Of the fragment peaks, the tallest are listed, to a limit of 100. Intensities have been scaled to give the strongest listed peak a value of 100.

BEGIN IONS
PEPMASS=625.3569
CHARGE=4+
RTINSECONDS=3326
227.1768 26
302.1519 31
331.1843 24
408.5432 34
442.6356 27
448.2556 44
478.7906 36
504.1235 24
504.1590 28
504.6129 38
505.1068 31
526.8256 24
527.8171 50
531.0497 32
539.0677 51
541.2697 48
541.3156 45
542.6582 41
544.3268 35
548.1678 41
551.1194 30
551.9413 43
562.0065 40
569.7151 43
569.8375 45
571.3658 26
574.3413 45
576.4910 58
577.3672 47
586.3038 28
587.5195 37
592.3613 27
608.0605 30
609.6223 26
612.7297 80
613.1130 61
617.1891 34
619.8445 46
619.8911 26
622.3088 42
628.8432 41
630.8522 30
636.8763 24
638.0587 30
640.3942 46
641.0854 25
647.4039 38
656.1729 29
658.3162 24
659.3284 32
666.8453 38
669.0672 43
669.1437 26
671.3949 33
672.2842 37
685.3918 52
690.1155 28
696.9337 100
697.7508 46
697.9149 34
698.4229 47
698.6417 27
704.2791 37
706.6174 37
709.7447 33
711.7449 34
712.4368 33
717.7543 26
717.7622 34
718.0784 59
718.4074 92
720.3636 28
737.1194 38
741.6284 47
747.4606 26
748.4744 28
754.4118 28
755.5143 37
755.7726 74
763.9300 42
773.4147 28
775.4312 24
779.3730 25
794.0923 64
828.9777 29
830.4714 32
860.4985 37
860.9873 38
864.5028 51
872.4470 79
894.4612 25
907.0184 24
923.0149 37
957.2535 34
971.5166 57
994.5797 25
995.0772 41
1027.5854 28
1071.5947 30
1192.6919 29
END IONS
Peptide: SFLPGFLRVPKWVVTLYNSKF, probability 90%
PTMs: none | Chemical formula: C124H184N28O27 | Monoisotopic mass: 2497.3886 Da | Cleavages seen: 7 of 20 | Protein match: Dehydrogenase/reductase SDR family member 1 (Dhrs1, Q99L04) | Location: 293-313 | Residues whose order the peaks leave open: S1-L3, G5-K11, W12-V13, Y17-F21
Peak annotations: 628.8432 [y10(2+)] | 658.3162 [y5] | 685.3918 [y17(3+)] | 717.7543 [y18(3+)] | 860.4985 [y14-NH3(2+)] | 864.5028 [b15(2+)] | 872.4470 [y7] | 971.5166 [y8] | 1027.5854 [y17(2+)]

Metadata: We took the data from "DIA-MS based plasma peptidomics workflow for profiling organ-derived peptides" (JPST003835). The sample comes from Mus musculus. Sample conditions: material: liver; extract: endogenous peptide extract. Digestion protocol: none (no protease). The mass spectrometer used for acquisition was timsTOF HT.